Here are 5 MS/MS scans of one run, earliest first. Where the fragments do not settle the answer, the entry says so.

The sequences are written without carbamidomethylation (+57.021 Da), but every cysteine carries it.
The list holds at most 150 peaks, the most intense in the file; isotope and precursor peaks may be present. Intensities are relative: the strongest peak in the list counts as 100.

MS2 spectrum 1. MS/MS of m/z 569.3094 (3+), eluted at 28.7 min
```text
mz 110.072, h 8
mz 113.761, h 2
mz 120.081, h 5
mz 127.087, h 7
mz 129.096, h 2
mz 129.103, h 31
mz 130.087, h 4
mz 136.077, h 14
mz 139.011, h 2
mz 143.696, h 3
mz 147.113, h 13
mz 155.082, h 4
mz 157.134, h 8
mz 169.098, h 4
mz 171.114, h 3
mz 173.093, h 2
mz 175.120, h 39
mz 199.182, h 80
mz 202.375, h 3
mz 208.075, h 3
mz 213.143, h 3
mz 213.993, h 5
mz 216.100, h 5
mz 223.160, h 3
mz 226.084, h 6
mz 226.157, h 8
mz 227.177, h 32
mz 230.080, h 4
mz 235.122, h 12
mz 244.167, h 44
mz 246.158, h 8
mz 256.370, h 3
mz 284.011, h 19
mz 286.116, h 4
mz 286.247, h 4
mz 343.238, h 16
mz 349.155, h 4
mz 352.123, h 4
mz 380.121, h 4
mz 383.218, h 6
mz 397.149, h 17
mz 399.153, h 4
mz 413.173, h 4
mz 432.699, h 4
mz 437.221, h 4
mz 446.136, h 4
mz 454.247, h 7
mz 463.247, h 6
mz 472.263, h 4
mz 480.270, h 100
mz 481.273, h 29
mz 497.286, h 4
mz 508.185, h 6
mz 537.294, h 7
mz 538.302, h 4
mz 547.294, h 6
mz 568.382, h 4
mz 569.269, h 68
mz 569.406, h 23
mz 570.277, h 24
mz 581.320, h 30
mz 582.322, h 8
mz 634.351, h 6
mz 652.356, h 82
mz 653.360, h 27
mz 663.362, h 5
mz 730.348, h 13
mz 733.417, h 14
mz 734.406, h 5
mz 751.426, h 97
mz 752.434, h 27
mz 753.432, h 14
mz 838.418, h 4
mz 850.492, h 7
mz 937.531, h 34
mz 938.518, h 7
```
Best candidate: IIEIN[Deamidated]GQSVVATPHAR (75%); else IIEINGQ[Deamidated]SVVATPHAR (10%)
Peak identities (first sequence): 110.072 -> immonium H, 155.082 -> internal AT-H2O, 171.114 -> internal VA, 173.093 -> internal AT, 175.120 -> y1, 199.182 -> a2, 216.100 -> internal QS, 227.177 -> b2, 235.122 -> internal PH, 246.158 -> y2, 383.218 -> y3, 463.247 -> y4-NH3, 480.270 -> y4, 481.273 -> y4 M+1, 581.320 -> y5, 582.322 -> y5 M+1, 634.351 -> y6-H2O, 652.356 -> y6, 653.360 -> y6 M+1, 733.417 -> y7-H2O, 734.406 -> y7-NH3, 751.426 -> y7, 752.434 -> y7 M+1, 753.432 -> y7 M+2, 850.492 -> y8, 937.531 -> y9

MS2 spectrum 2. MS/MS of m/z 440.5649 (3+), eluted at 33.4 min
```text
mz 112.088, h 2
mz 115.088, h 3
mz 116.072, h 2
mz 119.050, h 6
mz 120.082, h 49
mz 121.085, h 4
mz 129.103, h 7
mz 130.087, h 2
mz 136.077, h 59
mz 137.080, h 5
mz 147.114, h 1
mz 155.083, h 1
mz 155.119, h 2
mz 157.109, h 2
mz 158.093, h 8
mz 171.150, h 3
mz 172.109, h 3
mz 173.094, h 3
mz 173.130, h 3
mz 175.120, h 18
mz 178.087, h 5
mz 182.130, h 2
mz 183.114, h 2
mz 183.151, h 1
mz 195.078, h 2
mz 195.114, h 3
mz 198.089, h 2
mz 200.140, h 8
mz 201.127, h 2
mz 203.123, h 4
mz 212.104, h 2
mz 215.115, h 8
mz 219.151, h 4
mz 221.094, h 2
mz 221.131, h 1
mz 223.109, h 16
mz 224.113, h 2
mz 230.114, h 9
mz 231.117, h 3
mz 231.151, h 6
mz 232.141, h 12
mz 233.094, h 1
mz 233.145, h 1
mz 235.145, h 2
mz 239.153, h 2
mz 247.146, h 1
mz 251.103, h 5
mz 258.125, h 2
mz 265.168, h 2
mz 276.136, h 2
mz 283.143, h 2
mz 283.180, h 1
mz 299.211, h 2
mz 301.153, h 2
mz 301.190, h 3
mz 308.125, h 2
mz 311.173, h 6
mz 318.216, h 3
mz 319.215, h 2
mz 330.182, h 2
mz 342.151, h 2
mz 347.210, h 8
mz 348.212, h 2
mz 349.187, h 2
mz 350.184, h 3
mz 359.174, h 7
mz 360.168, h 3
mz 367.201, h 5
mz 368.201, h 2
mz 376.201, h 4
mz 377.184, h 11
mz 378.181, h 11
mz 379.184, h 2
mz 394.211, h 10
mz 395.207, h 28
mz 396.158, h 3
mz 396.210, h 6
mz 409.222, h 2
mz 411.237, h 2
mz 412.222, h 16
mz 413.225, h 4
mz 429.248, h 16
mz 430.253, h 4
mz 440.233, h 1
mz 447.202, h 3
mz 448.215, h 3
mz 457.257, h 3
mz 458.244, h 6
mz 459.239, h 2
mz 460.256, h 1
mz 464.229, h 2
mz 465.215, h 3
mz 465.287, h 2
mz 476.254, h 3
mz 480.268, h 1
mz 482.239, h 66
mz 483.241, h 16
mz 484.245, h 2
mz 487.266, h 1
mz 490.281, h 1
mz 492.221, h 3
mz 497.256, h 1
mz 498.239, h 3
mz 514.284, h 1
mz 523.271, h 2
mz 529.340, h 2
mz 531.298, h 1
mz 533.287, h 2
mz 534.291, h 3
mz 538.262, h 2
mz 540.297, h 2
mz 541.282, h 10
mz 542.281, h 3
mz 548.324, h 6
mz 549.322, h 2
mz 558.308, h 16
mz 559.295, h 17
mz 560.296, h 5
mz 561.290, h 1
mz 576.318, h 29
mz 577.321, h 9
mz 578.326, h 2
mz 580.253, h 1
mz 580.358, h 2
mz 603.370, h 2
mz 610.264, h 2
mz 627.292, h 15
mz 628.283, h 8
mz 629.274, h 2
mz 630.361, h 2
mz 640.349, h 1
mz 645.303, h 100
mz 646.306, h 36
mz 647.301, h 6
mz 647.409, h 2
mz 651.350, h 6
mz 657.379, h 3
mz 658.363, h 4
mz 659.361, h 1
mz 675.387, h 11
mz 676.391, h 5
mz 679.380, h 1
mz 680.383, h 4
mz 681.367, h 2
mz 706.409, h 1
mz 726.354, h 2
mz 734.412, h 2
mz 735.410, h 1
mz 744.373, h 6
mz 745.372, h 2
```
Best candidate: KATQFVYSYGR (99%)
Error: +4.5 ppm
Order not shown by the fragments: K1-A2
Peak identities: 112.088 -> immonium R-NH3, 120.082 -> immonium F, 121.085 -> immonium F M+1, 136.077 -> immonium Y, 137.080 -> immonium Y M+1, 155.083 -> internal AT-H2O, 157.109 -> y1-H2O, 158.093 -> y1-NH3, 173.094 -> internal AT, 175.120 -> y1, 182.130 -> b2-H2O, 183.114 -> b2-NH3, 200.140 -> b2, 212.104 -> internal TQ-H2O, 215.115 -> y2-NH3, 219.151 -> internal FV-CO, 221.094 -> internal YG, 223.109 -> internal YS-CO, 224.113 -> internal YS-CO M+1, 230.114 -> internal TQ, 231.117 -> internal TQ M+1, 232.141 -> y2, 233.094 -> internal YS-H2O, 233.145 -> y2 M+1, 247.146 -> internal FV, 251.103 -> internal YS, 276.136 -> internal QF, 283.143 -> internal ATQ-H2O, 283.180 -> b3-H2O, 301.153 -> internal ATQ, 301.190 -> b3, 308.125 -> internal SYG, 359.174 -> internal TQF-H2O, 377.184 -> internal TQF, 378.181 -> y3-NH3, 379.184 -> y3-NH3 M+1, 395.207 -> y3, 396.210 -> y3 M+1, 411.237 -> b4-H2O, 412.222 -> b4-NH3, 413.225 -> b4-NH3 M+1, 429.248 -> b4, 430.253 -> b4 M+1, 464.229 -> y4-H2O, 465.215 -> y4-NH3, 476.254 -> internal TQFV, 482.239 -> y4, 483.241 -> y4 M+1, 484.245 -> y4 M+2, 548.324 -> a5, 558.308 -> b5-H2O, 559.295 -> b5-NH3, 560.296 -> b5-NH3 M+1, 576.318 -> b5, 577.321 -> b5 M+1, 578.326 -> b5 M+2, 627.292 -> y5-H2O, 645.303 -> y5, 646.306 -> y5 M+1, 657.379 -> b6-H2O, 658.363 -> b6-NH3, 659.361 -> b6-NH3 M+1, 675.387 -> b6, 676.391 -> b6 M+1, 744.373 -> y6, 745.372 -> y6 M+1

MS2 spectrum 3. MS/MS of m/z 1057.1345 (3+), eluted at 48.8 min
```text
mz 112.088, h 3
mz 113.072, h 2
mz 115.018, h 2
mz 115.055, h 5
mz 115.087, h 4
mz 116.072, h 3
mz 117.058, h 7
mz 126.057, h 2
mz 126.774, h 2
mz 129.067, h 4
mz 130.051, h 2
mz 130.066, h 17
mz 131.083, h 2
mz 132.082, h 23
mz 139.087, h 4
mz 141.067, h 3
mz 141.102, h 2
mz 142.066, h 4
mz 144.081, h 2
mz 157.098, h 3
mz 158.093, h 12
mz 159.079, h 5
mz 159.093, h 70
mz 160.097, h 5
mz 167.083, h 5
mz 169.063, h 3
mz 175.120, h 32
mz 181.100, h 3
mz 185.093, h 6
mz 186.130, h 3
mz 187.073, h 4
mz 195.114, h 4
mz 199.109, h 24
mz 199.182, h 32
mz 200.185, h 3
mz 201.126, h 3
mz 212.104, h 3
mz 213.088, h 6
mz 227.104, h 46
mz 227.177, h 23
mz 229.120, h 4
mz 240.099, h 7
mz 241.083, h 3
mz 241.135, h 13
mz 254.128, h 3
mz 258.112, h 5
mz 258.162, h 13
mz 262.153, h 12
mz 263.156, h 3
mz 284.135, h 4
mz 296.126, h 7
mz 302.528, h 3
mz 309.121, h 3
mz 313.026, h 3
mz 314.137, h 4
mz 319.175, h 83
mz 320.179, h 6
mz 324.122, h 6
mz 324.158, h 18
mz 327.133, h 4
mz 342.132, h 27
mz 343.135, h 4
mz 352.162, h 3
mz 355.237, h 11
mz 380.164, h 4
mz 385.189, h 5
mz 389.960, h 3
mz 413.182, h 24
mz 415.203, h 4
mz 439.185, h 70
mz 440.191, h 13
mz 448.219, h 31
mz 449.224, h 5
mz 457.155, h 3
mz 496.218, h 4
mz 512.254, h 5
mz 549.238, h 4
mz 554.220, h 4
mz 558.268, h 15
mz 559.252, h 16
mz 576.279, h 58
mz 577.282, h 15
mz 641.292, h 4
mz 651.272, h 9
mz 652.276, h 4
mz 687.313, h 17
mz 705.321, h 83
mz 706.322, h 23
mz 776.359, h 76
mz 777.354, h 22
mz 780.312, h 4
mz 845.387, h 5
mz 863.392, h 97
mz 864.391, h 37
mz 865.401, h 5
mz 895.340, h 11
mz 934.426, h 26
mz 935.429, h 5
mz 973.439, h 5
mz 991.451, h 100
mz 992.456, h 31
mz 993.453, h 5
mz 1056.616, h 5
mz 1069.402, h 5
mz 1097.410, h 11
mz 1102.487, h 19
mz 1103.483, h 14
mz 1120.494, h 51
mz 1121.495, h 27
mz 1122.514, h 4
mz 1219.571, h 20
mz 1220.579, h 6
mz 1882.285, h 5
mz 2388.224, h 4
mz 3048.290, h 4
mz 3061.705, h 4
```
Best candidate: LLQPPEDPDEDSDSPEWVEGASAEQEGSR (99%)
Error: +5.5 ppm
Order not shown by the fragments: P4-W17
Peak identities: 112.088 -> immonium R-NH3, 129.067 -> internal GA, 131.083 -> internal AS-CO, 141.067 -> internal AS-H2O, 157.098 -> internal SP-CO, 158.093 -> y1-NH3, 159.079 -> internal AS, 159.093 -> immonium W, 160.097 -> immonium W M+1, 167.083 -> internal SP-H2O, 169.063 -> internal EG-H2O, 175.120 -> y1, 185.093 -> internal SP, 187.073 -> internal EG, 195.114 -> internal PP, 199.109 -> internal PE-CO, 199.182 -> a2, 200.185 -> a2 M+1, 201.126 -> internal VE-CO, 213.088 -> internal DP, 227.104 -> internal PE, 227.177 -> b2, 229.120 -> internal VE, 240.099 -> internal EQ-H2O, 258.112 -> internal EQ, 262.153 -> y2, 263.156 -> y2 M+1, 296.126 -> internal SPE-H2O, 314.137 -> internal SPE, 319.175 -> y3, 320.179 -> y3 M+1, 324.122 -> internal PED-H2O, 324.158 -> internal PPE, 342.132 -> internal PED, 343.135 -> internal PED M+1, 355.237 -> b3, 413.182 -> internal PEW, 415.203 -> internal EWV, 439.185 -> internal PPED, 440.191 -> internal PPED M+1, 448.219 -> y4, 449.224 -> y4 M+1, 512.254 -> internal PEWV, 558.268 -> y5-H2O, 559.252 -> y5-NH3, 576.279 -> y5, 577.282 -> y5 M+1, 651.272 -> internal PPEDPD, 652.276 -> internal PPEDPD M+1, 687.313 -> y6-H2O, 705.321 -> y6, 706.322 -> y6 M+1, 776.359 -> y7, 845.387 -> y8-H2O, 863.392 -> y8, 864.391 -> y8 M+1, 865.401 -> y8 M+2, 934.426 -> y9, 935.429 -> y9 M+1, 973.439 -> y10-H2O, 991.451 -> y10, 992.456 -> y10 M+1, 993.453 -> y10 M+2, 1102.487 -> y11-H2O, 1103.483 -> y11-H2O M+1, 1120.494 -> y11, 1121.495 -> y11 M+1, 1219.571 -> y12, 1220.579 -> y12 M+1

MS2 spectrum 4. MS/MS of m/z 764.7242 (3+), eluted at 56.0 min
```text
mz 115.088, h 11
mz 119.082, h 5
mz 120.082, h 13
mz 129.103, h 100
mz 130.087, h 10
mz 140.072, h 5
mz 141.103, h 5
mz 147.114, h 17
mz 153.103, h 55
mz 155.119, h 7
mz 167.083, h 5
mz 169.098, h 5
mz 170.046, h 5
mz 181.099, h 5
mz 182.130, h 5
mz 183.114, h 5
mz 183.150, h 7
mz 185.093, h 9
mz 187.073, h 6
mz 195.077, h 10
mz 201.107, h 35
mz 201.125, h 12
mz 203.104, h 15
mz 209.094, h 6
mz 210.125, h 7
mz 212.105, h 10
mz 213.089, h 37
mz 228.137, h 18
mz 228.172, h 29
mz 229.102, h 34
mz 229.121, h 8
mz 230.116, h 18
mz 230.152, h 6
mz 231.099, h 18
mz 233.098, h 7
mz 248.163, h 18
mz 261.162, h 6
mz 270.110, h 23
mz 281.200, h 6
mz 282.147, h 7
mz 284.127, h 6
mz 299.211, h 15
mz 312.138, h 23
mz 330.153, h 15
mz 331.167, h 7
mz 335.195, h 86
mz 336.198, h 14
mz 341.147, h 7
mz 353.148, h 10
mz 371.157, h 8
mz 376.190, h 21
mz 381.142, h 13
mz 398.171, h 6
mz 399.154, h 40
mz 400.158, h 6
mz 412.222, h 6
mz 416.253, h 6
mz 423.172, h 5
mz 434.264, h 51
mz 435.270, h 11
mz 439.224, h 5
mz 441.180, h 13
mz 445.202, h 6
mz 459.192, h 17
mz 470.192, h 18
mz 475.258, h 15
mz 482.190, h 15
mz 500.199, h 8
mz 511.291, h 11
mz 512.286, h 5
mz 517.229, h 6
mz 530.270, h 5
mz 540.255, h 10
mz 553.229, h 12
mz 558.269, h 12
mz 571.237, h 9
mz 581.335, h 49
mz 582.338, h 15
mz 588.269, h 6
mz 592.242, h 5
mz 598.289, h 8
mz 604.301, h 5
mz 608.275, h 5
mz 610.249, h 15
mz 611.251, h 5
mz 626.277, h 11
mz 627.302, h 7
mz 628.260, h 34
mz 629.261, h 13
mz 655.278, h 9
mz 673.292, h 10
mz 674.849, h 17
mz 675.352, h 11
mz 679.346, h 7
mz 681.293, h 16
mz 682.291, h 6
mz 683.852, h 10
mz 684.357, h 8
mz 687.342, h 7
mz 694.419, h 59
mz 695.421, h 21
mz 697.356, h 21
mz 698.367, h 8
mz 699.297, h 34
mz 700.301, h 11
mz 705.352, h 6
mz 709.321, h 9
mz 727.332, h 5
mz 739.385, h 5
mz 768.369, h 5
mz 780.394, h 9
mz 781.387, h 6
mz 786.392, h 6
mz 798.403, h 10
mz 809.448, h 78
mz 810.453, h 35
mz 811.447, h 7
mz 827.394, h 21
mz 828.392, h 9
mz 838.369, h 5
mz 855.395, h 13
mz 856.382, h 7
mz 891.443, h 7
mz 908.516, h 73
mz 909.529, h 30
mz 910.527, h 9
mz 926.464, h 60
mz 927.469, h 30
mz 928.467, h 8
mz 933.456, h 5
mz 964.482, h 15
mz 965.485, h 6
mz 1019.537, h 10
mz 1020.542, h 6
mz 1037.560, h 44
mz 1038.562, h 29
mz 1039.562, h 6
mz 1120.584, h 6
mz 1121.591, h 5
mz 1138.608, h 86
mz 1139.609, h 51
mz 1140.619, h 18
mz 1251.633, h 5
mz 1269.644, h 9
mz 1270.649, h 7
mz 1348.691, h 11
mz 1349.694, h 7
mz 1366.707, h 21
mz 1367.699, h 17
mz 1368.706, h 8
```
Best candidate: VKAPDGETQPMTEVDLFVSTK (99%)
Error: +6.7 ppm
Order not shown by the fragments: V1-K2, P4-D5, G6-E7
Peak identities: 120.082 -> immonium F, 129.103 -> y1-H2O, 130.087 -> y1-NH3, 141.103 -> b3-H2O++, 147.114 -> y1, 169.098 -> internal AP, 185.093 -> internal PD-CO, 187.073 -> internal GE, 201.107 -> internal PM-CO, 201.125 -> internal EV-CO, 203.104 -> internal ET-CO, 212.105 -> internal TQ-H2O, 213.089 -> internal PD, 228.172 -> b2, 229.102 -> internal PM, 229.121 -> internal EV, 230.116 -> internal TQ, 230.152 -> y2-H2O, 231.099 -> internal ET, 233.098 -> internal MT, 248.163 -> y2, 261.162 -> internal LF, 270.110 -> internal PDG, 281.200 -> b3-H2O, 284.127 -> internal APD, 299.211 -> b3, 312.138 -> internal PMT-H2O, 330.153 -> internal PMT, 335.195 -> y3, 336.198 -> y3 M+1, 341.147 -> internal APDG, 376.190 -> internal DLF, 399.154 -> internal PDGE, 400.158 -> internal PDGE M+1, 412.222 -> internal KAPD, 416.253 -> y4-H2O, 434.264 -> y4, 435.270 -> y4 M+1, 459.192 -> internal PMTE, 475.258 -> internal VDLF, 500.199 -> internal PDGET, 511.291 -> b5, 581.335 -> y5, 582.338 -> y5 M+1, 628.260 -> internal PDGETQ, 629.261 -> internal PDGETQ M+1, 673.292 -> internal PMTEVD, 674.849 -> y12-H2O++, 675.352 -> y12-H2O++ M+1, 679.346 -> b7-H2O, 683.852 -> y12++, 684.357 -> y12++ M+1, 694.419 -> y6, 695.421 -> y6 M+1, 697.356 -> b7, 780.394 -> b8-H2O, 798.403 -> b8, 809.448 -> y7, 810.453 -> y7 M+1, 891.443 -> y16++, 908.516 -> y8, 926.464 -> b9, 927.469 -> b9 M+1, 928.467 -> b9 M+2, 1037.560 -> y9, 1038.562 -> y9 M+1, 1039.562 -> y9 M+2, 1138.608 -> y10, 1139.609 -> y10 M+1, 1140.619 -> y10 M+2, 1251.633 -> y11-H2O, 1269.644 -> y11, 1270.649 -> y11 M+1, 1348.691 -> y12-H2O, 1349.694 -> y12-H2O M+1, 1366.707 -> y12, 1367.699 -> y12 M+1, 1368.706 -> y12 M+2

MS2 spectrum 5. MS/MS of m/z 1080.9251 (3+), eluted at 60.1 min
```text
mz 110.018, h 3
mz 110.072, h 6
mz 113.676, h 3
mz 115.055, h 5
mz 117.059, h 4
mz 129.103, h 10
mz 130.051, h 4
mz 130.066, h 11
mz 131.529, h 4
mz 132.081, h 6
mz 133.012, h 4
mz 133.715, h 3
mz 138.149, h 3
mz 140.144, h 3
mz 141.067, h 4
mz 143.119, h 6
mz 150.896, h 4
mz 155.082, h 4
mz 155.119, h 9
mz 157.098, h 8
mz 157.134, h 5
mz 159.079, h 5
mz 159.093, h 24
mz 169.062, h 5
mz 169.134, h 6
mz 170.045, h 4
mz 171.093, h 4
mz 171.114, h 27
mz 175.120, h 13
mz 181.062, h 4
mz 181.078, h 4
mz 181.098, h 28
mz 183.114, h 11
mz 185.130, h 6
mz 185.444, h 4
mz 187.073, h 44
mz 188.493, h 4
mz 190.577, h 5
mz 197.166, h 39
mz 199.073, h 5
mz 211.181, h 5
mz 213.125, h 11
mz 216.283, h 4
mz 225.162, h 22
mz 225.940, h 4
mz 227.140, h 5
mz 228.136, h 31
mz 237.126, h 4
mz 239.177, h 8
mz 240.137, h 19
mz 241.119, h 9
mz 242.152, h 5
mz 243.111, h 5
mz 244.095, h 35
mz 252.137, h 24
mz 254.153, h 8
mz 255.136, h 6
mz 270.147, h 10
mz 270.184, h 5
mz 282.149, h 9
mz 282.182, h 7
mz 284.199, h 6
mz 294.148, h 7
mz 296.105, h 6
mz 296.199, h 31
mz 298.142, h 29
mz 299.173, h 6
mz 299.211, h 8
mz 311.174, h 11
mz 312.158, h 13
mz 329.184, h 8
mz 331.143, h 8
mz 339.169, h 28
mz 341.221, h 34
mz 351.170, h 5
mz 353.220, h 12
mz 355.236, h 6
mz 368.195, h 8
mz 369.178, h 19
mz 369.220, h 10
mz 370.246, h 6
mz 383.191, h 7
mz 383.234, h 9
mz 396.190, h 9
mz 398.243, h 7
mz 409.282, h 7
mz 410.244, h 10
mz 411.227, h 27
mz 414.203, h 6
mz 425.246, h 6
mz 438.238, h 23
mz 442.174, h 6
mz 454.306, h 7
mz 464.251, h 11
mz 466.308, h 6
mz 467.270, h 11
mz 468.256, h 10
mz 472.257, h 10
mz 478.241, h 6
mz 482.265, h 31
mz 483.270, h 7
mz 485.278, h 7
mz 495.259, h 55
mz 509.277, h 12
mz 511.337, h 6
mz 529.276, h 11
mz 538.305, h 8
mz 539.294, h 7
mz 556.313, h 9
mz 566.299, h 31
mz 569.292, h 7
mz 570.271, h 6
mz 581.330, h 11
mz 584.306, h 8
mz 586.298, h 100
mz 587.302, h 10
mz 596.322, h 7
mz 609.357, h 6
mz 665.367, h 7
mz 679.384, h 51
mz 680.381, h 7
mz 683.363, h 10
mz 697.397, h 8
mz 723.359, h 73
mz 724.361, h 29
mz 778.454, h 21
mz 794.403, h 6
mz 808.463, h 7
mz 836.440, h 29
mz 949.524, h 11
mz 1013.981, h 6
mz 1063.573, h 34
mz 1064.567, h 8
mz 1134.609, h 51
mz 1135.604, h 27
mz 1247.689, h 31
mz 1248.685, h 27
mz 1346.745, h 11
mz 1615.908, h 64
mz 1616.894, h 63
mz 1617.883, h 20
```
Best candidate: GEGLGVALVESGWGSLLPTAVIANLLHGGPAER (98%)
Error: +7.2 ppm
Order not shown by the fragments: G1-E2, L4-G5, V6-A7, V9-L17, P18-A20, P30-E32
Peak identities: 110.072 -> immonium H, 129.103 -> internal GV-CO, 143.119 -> internal GL-CO, 155.082 -> internal GP, 157.098 -> internal GV, 157.134 -> internal AL-CO, 159.079 -> a2, 159.093 -> immonium W, 169.062 -> b2-H2O, 171.114 -> internal GL, 175.120 -> y1, 185.130 -> internal AL, 187.073 -> b2, 228.136 -> internal NL, 244.095 -> b3, 252.137 -> internal PTA-H2O, 270.147 -> internal PTA, 270.184 -> internal LGV, 284.199 -> internal VAL, 298.142 -> internal PAE, 299.173 -> internal IAN, 331.143 -> internal SGW, 339.169 -> b4-H2O, 341.221 -> internal NLL, 355.236 -> internal AVIA, 383.234 -> internal LPTA, 396.190 -> b5-H2O, 398.243 -> internal VIAN, 414.203 -> b5, 472.257 -> y4, 495.259 -> b6-H2O, 529.276 -> y5, 556.313 -> a7, 566.299 -> b7-H2O, 584.306 -> b7, 586.298 -> y6, 587.302 -> y6 M+1, 665.367 -> y13-NH3++, 679.384 -> b8-H2O, 680.381 -> b8-H2O M+1, 697.397 -> b8, 723.359 -> y7, 724.361 -> y7 M+1, 778.454 -> b9-H2O, 808.463 -> y16++, 836.440 -> y8, 949.524 -> y9, 1063.573 -> y10, 1064.567 -> y10 M+1, 1134.609 -> y11, 1135.604 -> y11 M+1, 1247.689 -> y12, 1248.685 -> y12 M+1, 1346.745 -> y13, 1615.908 -> y16

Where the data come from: The sample is from Homo sapiens. Enzyme used for proteolysis: trypsin. Fragmented using HCD.